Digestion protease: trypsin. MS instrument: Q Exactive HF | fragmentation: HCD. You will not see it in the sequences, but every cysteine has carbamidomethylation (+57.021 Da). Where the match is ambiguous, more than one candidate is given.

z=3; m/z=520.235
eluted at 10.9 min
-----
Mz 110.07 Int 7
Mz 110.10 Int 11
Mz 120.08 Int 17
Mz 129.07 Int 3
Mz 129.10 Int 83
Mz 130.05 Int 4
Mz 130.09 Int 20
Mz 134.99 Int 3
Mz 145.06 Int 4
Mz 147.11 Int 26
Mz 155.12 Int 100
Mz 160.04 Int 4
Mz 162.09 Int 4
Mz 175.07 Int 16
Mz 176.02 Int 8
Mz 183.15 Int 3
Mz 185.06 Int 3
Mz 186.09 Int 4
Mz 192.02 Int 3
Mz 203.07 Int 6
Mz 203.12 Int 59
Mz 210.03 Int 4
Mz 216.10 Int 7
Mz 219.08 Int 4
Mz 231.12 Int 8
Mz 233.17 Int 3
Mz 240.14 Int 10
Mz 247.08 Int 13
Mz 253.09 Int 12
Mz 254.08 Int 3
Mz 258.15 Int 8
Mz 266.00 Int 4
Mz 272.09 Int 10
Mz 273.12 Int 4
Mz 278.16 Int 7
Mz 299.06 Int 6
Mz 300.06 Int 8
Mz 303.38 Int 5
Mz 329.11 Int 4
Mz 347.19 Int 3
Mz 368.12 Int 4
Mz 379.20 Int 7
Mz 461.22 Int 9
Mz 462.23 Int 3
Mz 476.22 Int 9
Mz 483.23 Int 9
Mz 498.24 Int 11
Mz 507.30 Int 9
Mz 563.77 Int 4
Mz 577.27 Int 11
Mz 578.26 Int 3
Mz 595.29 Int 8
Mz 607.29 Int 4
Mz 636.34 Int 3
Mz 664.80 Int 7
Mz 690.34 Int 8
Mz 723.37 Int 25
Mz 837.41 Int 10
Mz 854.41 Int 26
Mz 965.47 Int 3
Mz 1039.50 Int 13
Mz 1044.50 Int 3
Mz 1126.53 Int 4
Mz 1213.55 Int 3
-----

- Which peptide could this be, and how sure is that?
    VMDSSGQMSEKTMK (prob. 0.99)

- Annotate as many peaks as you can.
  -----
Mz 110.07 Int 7 unknown
Mz 110.10 Int 11 unknown
Mz 120.08 Int 17 unknown
Mz 129.07 Int 3 unknown
Mz 129.10 Int 83 y(1)-H2O
Mz 130.05 Int 4 unknown
Mz 130.09 Int 20 y(1)-NH3
Mz 134.99 Int 3 unknown
Mz 145.06 Int 4 unknown
Mz 147.11 Int 26 y(1)
Mz 155.12 Int 100 unknown
Mz 160.04 Int 4 unknown
Mz 162.09 Int 4 unknown
Mz 175.07 Int 16 unknown
Mz 176.02 Int 8 unknown
Mz 183.15 Int 3 unknown
Mz 185.06 Int 3 unknown
Mz 186.09 Int 4 unknown
Mz 192.02 Int 3 unknown
Mz 203.07 Int 6 unknown
Mz 203.12 Int 59 a(2)
Mz 210.03 Int 4 unknown
Mz 216.10 Int 7 unknown
Mz 219.08 Int 4 unknown
Mz 231.12 Int 8 b(2)
Mz 233.17 Int 3 unknown
Mz 240.14 Int 10 unknown
Mz 247.08 Int 13 unknown
Mz 253.09 Int 12 unknown
Mz 254.08 Int 3 unknown
Mz 258.15 Int 8 unknown
Mz 266.00 Int 4 unknown
Mz 272.09 Int 10 unknown
Mz 273.12 Int 4 int. SGQ
Mz 278.16 Int 7 y(2)
Mz 299.06 Int 6 unknown
Mz 300.06 Int 8 unknown
Mz 303.38 Int 5 unknown
Mz 329.11 Int 4 unknown
Mz 347.19 Int 3 unknown
Mz 368.12 Int 4 unknown
Mz 379.20 Int 7 y(3)
Mz 461.22 Int 9 unknown
Mz 462.23 Int 3 unknown
Mz 476.22 Int 9 int. MSEK
Mz 483.23 Int 9 y(8)-NH3²⁺
Mz 498.24 Int 11 unknown
Mz 507.30 Int 9 y(4)
Mz 563.77 Int 4 y(10)²⁺
Mz 577.27 Int 11 unknown
Mz 578.26 Int 3 unknown
Mz 595.29 Int 8 unknown
Mz 607.29 Int 4 y(11)²⁺
Mz 636.34 Int 3 y(5)
Mz 664.80 Int 7 y(12)²⁺
Mz 690.34 Int 8 unknown
Mz 723.37 Int 25 y(6)
Mz 837.41 Int 10 unknown
Mz 854.41 Int 26 y(7)
Mz 965.47 Int 3 unknown
Mz 1039.50 Int 13 y(9)
Mz 1044.50 Int 3 unknown
Mz 1126.53 Int 4 y(10)
Mz 1213.55 Int 3 y(11)
-----

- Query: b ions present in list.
  b2.

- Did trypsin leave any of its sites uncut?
  1 skipped, after K11.

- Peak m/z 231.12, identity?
  m/z 231.12 is labelled b(2), which refers to the first 2 residues (VM), charge 1+.